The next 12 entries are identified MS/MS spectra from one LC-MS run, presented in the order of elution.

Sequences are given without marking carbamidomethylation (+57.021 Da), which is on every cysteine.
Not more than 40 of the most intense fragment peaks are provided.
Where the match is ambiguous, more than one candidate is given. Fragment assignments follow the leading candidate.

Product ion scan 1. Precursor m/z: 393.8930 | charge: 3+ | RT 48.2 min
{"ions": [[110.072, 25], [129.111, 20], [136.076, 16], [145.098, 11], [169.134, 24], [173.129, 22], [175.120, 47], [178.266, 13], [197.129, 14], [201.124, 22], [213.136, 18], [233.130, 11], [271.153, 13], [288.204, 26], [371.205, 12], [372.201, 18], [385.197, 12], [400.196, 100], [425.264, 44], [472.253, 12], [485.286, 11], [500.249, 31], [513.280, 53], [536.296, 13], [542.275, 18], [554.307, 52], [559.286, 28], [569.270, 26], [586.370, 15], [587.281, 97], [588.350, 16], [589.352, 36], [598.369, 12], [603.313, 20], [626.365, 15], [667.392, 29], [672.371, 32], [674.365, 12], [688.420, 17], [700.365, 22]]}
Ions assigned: 110.072 [imm H]; 175.120 [y1]; 213.136 [y3(2+)]; 271.153 [b2]; 288.204 [y2]; 372.201 [a3]; 400.196 [b3]; 425.264 [y3]; 485.286 [a4]; 513.280 [b4]; 536.296 [y4-H2O]; 554.307 [y4]; 598.369 [a5]; 626.365 [b5]; 667.392 [y5]
Possible peptides:
1) RNEILEHIR: near certain
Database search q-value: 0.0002
Residues the ladder does not order: R1-N2

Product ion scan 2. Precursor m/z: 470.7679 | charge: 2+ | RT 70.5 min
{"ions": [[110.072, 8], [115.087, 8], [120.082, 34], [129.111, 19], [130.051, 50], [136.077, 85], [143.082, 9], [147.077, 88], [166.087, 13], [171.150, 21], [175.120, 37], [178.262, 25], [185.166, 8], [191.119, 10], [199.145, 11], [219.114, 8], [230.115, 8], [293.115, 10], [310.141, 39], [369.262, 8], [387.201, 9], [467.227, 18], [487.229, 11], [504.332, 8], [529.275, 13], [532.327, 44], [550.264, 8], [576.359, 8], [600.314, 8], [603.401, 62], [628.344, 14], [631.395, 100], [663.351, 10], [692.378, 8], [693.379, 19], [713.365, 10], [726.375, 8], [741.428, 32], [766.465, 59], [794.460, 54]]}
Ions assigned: 130.051 [y1-NH3]; 136.077 [imm Y]; 147.077 [y1]; 293.115 [y2-NH3]; 310.141 [y2]; 369.262 [b3]; 504.332 [a4]; 532.327 [b4]; 603.401 [a5]; 631.395 [b5]; 766.465 [a6]; 794.460 [b6]
Possible peptides:
1) RIVYVYQ: very likely
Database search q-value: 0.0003
Residues the ladder does not order: R1-V3

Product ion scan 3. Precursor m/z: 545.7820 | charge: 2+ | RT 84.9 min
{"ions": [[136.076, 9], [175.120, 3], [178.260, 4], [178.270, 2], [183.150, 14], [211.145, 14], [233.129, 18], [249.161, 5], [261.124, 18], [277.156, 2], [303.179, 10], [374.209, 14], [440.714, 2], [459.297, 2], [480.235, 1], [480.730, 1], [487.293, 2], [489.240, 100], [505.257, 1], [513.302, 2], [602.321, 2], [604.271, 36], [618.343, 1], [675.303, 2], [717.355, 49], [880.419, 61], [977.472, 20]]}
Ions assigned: 136.076 [imm Y]; 175.120 [y1]; 183.150 [a2]; 211.145 [b2]; 233.129 [internal PY-CO]; 249.161 [internal YL-CO]; 261.124 [internal PY]; 277.156 [internal YL]; 303.179 [y2]; 374.209 [b3]; 440.714 [y7(2+)]; 459.297 [a4]; 480.235 [y8-H2O(2+)]; 480.730 [y8-NH3(2+)]; 487.293 [b4]; 489.240 [y4]; 602.321 [b5]; 604.271 [y5]; 675.303 [internal PYLDGE]; 717.355 [y6]; 880.419 [y7]; 977.472 [y8]
Possible peptides:
1) LPYLDGEQR: near certain
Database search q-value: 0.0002
Residues the ladder does not order: G6-E7

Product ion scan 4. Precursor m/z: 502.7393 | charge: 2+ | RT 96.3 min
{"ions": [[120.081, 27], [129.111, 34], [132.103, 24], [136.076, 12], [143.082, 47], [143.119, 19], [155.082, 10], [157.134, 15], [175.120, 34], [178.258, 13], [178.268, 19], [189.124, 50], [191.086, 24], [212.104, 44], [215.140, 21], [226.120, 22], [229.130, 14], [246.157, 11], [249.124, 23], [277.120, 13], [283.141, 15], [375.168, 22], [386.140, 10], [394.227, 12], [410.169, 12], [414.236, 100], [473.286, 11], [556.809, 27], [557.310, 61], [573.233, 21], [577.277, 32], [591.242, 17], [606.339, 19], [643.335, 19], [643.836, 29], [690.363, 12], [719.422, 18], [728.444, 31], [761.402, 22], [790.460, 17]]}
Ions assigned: 132.103 [y1]; 136.076 [imm Y]; 189.124 [y2]; 226.120 [internal PGA]; 283.141 [internal PGAG]; 375.168 [internal PNY]; 410.169 [b4-H2O]; 414.236 [y5]; 573.233 [b5-H2O]; 591.242 [b5]
Possible peptides:
1) ESPNYPGAGL: very likely
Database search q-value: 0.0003
Residues the ladder does not order: E1-Y5, P6-A8

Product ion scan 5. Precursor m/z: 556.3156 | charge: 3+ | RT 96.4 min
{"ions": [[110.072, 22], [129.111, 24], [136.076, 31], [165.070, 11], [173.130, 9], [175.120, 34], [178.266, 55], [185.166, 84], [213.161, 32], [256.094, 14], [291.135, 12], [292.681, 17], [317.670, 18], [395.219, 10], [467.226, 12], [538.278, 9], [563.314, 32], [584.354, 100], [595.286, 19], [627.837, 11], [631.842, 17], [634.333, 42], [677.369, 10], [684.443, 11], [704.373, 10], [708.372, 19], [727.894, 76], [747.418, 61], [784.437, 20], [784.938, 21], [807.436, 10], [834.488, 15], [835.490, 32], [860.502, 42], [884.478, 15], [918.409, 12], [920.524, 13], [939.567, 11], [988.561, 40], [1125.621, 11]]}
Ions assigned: 110.072 [imm H]; 136.076 [imm Y]; 175.120 [y1]; 185.166 [a2]; 213.161 [b2]; 292.681 [y5(2+)]; 395.219 [b7-H2O(2+)]; 467.226 [internal TVEH]; 563.314 [y9(2+)]; 584.354 [y5]; 627.837 [y10(2+)]; 677.369 [y11(2+)]; 727.894 [y12(2+)]; 747.418 [y6]; 784.437 [y13(2+)]; 784.938 [y13(2+) isotope]; 807.436 [b7]; 860.502 [y7]; 920.524 [b8]; 988.561 [y8]; 1125.621 [y9]
Possible peptides:
1) VLTVEHQIYPQALR: near certain
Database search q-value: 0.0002
Residues the ladder does not order: P10-L13

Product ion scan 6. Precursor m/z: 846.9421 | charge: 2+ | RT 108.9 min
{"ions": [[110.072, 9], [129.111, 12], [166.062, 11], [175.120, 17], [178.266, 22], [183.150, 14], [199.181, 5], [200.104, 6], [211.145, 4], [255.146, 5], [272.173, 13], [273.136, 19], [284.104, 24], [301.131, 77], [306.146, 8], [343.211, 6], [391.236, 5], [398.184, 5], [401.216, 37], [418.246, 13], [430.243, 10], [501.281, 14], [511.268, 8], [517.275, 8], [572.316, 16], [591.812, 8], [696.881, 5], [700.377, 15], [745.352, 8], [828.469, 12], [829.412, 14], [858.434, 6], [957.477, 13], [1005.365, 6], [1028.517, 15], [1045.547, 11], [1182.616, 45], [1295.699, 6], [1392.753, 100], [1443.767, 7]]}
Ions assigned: 110.072 [imm H]; 175.120 [y1]; 183.150 [internal PL-CO]; 211.145 [internal PL]; 273.136 [a2]; 301.131 [b2]; 398.184 [b3]; 401.216 [y3]; 501.281 [b9-H2O(2+)]; 511.268 [b4]; 591.812 [y11(2+)]; 696.881 [y13(2+)]; 745.352 [y7]; 858.434 [y8]; 1182.616 [y11]; 1295.699 [y12]; 1392.753 [y13]
Possible peptides:
1) YHPLPNLLAASDPER: near certain
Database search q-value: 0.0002
Residues the ladder does not order: Y1-H2, P5-L7, A9-D12, P13-E14

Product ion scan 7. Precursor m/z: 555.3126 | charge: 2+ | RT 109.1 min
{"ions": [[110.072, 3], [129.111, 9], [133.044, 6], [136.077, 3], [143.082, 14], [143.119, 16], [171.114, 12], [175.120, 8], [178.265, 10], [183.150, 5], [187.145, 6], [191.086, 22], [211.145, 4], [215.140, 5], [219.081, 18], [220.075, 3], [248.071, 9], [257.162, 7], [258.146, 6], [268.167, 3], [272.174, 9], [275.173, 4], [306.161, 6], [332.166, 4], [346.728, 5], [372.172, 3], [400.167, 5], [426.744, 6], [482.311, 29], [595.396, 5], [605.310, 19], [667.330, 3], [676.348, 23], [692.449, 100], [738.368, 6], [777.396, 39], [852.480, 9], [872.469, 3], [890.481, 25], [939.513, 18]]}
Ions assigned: 133.044 [imm C(cam)]; 143.119 [a2]; 171.114 [b2]; 175.120 [y1]; 183.150 [internal PL-CO]; 211.145 [internal PL]; 220.075 [internal SC-CO]; 248.071 [internal SC]; 258.146 [b3]; 272.174 [y2]; 346.728 [y6(2+)]; 400.167 [b4-H2O]; 426.744 [y7(2+)]; 482.311 [y4]; 595.396 [y5]; 692.449 [y6]; 852.480 [y7]; 939.513 [y8]
Possible peptides:
1) GLSCPLPLPR: near certain
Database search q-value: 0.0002
Residues the ladder does not order: G1-L2, P7-L8
Probably co-isolated: SMLTAGLEMR (2+), giving 219.081 [b2]; 306.161 [y2]; 332.166 [b3]; 605.310 [y5]; 676.348 [y6]; 777.396 [y7]; 890.481 [y8]

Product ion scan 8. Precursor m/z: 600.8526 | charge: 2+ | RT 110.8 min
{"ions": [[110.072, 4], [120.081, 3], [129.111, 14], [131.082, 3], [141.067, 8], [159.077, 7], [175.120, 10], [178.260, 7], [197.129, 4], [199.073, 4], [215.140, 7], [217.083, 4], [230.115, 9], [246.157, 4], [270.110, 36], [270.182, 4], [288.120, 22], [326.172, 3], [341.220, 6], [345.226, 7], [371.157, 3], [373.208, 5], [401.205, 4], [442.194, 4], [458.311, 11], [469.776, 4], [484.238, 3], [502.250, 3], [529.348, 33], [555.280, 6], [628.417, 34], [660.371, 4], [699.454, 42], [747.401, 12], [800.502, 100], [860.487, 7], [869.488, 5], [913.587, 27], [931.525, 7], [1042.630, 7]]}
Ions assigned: 131.082 [a2]; 141.067 [b2-H2O]; 159.077 [b2]; 175.120 [y1]; 197.129 [internal IT-H2O]; 199.073 [internal SE-H2O]; 215.140 [internal IT]; 217.083 [internal SE]; 246.157 [y2]; 270.110 [b3-H2O]; 288.120 [b3]; 345.226 [y3]; 373.208 [a4]; 401.205 [b4]; 458.311 [y4]; 484.238 [b5-H2O]; 502.250 [b5]; 529.348 [y5]; 555.280 [b6-H2O]; 628.417 [y6]; 699.454 [y7]; 800.502 [y8]; 913.587 [y9]; 1042.630 [y10]
Possible peptides:
1) ASEITAVALVAR: near certain
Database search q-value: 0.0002
Residues the ladder does not order: A1-S2

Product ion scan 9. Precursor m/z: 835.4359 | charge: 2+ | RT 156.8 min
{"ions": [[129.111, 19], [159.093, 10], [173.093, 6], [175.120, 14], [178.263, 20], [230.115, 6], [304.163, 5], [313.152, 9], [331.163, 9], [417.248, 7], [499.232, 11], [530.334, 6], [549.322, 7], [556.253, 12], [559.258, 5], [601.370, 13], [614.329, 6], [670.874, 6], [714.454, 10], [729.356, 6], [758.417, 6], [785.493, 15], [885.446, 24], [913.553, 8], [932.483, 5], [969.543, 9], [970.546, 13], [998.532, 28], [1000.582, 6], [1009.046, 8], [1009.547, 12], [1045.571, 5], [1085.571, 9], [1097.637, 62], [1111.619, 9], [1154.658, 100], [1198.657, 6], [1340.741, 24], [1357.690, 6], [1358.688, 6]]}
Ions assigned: 175.120 [y1]; 559.258 [b6]; 614.329 [y5]; 729.356 [y6]; 885.446 [y8]; 998.532 [y9]; 1111.619 [y10]; 1357.690 [y12]; 1358.688 [y12 isotope]
Possible peptides:
1) LAGADMIIGVDINPDR: very likely
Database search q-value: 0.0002
Residues the ladder does not order: L1-A4, D5-M6, G9-V10, I12-D15

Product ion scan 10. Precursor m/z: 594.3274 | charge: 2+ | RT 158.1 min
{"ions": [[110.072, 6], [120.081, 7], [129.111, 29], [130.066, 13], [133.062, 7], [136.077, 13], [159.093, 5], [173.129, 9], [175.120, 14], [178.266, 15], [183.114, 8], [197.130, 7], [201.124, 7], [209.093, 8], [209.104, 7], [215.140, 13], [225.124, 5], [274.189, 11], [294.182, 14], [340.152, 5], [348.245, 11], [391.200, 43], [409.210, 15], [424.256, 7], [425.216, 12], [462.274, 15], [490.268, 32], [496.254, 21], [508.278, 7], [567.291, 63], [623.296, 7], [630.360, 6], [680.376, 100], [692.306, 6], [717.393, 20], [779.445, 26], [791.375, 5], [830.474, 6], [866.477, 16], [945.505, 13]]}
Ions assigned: 136.077 [imm Y]; 173.129 [internal LS-CO]; 175.120 [y1]; 183.114 [internal LS-H2O]; 201.124 [internal LS]; 209.093 [b2]; 294.182 [a3]; 391.200 [b4-H2O]; 409.210 [b4]; 425.216 [y3]; 490.268 [b5-H2O]; 496.254 [y4]; 508.278 [b5]; 567.291 [y5]; 680.376 [y6]; 779.445 [y7]; 866.477 [y8]
Possible peptides:
1) [Gln->pyro-Glu]-QPLSVIAASYR: near certain
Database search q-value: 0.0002
Residues the ladder does not order: Q1-P2, S9-Y10

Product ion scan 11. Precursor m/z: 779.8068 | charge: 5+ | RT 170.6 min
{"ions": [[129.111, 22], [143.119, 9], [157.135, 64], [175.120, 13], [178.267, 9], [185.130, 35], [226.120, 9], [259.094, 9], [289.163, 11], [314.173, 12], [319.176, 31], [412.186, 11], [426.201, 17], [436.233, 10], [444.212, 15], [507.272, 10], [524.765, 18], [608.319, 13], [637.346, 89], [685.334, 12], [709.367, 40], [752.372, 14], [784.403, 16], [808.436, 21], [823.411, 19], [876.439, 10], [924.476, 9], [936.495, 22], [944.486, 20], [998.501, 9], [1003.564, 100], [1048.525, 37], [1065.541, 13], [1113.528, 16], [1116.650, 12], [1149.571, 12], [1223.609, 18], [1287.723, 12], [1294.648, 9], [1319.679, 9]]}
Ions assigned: 157.135 [a2]; 175.120 [y1]; 185.130 [b2]; 226.120 [internal PQ]; 259.094 [internal EE]; 314.173 [b3]; 319.176 [y5(2+)]; 412.186 [internal PQAD]; 524.765 [y9(2+)]; 637.346 [y5]; 752.372 [y6]; 823.411 [y7]; 944.486 [y17(2+)]; 1048.525 [y9]; 1149.571 [y10]; 1319.679 [y12]
Possible peptides:
1) ALEEGIDDILHHLGNGPLIFNLGHGITPQADPEHVR: very likely
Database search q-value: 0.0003
Residues the ladder does not order: A1-L2, E4-I19, F20-H24, G25-I26, P28-Q29, P32-V35

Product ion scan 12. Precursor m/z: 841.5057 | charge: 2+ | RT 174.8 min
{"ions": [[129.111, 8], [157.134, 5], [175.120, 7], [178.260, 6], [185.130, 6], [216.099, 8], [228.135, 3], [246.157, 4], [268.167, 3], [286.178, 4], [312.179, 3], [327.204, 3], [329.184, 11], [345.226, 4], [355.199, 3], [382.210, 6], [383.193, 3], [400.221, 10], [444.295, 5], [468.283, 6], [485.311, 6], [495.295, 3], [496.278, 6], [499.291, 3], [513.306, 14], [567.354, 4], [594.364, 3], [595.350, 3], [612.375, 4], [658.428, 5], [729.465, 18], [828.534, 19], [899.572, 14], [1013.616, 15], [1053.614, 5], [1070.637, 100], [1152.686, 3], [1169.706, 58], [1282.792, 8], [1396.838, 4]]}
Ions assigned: 157.134 [a2]; 175.120 [y1]; 185.130 [b2]; 216.099 [internal TN]; 228.135 [internal NL]; 246.157 [y2]; 268.167 [b3-H2O]; 286.178 [b3]; 327.204 [internal NLV]; 329.184 [internal LTN]; 345.226 [y3]; 382.210 [b4-H2O]; 383.193 [b4-NH3]; 400.221 [b4]; 444.295 [y4]; 485.311 [a5]; 495.295 [b5-H2O]; 496.278 [b5-NH3]; 513.306 [b5]; 594.364 [b6-H2O]; 595.350 [b6-NH3]; 612.375 [b6]; 658.428 [y6]; 729.465 [y7]; 828.534 [y8]; 899.572 [y9]; 1013.616 [y10]; 1053.614 [y11-NH3]; 1070.637 [y11]; 1152.686 [y12-NH3]; 1169.706 [y12]; 1282.792 [y13]; 1396.838 [y14]
Possible peptides:
1) ALTNLVGNAVATIVVAR: near certain
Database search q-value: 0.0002
Residues the ladder does not order: A1-L2, T12-I13

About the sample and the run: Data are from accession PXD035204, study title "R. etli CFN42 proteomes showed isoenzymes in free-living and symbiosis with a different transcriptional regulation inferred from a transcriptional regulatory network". Source organism: Rhizobium etli CFN 42. Sample details: strain: CFN42; material: bacteroids from root nodules; setting: symbiosis with Phaseolus vulgaris; time: 18 days post-inoculation. Protein digestion was performed with trypsin. Fragmentation was carried out by HCD, with LTQ as the instrument.